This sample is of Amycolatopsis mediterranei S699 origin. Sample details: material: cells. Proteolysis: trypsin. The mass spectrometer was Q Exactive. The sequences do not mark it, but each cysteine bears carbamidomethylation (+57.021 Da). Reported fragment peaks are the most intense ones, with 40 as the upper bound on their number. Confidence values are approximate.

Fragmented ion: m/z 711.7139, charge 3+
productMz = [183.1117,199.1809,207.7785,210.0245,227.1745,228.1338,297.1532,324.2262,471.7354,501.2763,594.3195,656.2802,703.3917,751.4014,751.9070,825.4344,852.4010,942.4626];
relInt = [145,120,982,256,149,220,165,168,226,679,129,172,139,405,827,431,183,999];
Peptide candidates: {"LLPVPSNVEEIPNTEPGATR": "60%"}
Measured neutral mass: 2132.120 Da
Peak assignments: y_9 = 942.4626 | y_5 = 501.2763 | y_9++ = 471.7354 | b_3 = 324.2262 | b_2 = 227.1745 | int PVPSNV = 594.3195 | a_2 = 199.1809